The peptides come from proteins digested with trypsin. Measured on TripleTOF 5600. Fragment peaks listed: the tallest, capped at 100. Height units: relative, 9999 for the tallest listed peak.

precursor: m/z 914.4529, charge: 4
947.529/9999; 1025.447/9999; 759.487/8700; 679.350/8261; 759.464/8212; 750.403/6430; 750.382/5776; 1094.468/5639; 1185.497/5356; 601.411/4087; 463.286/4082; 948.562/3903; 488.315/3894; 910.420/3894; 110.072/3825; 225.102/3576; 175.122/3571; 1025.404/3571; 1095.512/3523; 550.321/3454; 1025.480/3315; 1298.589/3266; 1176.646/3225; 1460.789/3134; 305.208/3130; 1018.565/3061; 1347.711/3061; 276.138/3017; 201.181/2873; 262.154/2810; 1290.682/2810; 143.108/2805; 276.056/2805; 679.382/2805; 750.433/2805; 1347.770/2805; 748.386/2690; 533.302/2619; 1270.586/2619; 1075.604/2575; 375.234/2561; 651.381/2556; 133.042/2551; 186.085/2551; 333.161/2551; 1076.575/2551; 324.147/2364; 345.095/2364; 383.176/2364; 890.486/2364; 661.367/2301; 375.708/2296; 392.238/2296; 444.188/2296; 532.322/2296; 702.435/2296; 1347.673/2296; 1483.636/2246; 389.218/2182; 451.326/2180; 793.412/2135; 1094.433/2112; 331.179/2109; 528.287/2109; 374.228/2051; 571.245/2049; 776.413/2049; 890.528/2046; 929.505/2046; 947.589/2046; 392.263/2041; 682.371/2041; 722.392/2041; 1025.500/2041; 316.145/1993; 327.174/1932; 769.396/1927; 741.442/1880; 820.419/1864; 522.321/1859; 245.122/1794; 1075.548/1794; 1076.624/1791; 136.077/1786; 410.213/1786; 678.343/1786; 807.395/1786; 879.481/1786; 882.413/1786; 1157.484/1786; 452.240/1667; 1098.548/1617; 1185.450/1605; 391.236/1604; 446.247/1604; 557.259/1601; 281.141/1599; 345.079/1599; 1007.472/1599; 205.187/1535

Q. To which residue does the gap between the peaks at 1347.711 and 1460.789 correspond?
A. With a residue mass of 113.084, leucine or isoleucine (L/I) matches the gap of 113.078.

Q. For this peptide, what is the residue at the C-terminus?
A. Arginine (R)

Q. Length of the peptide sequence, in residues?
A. It has 33 residues.

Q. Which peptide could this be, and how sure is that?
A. (itraq8)-SASEAC(cam)DC(cam)LQGFQLVHSLGGGTGAGMGTLLLSR
Assignment confidence: 99%

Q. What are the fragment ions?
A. immonium H = 110.072, immonium C(cam) = 133.042, y1+ = 175.122, y2-NH3+ = 245.122, y2+ = 262.154, y3+ = 375.234, int. FQL = 389.218, b1+ = 392.238, b2+ = 463.286, y4+ = 488.315, a3+ = 522.321, b3+ = 550.321, y5+ = 601.411, b4+ = 679.350, y16-NH3++ = 722.392, b5+ = 750.403, y7+ = 759.464, y8+ = 890.528, b6+ = 910.420, y9-H2O+ = 929.505, y9+ = 947.529, y10+ = 1018.565, b7+ = 1025.447, y11+ = 1075.604, a8+ = 1157.484, y12+ = 1176.646, b8+ = 1185.497, y14+ = 1290.682, b9+ = 1298.589, y15+ = 1347.711, y16+ = 1460.789, b11+ = 1483.636

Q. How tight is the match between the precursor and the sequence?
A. -2.2 ppm, based on a calculated m/z of 914.4549.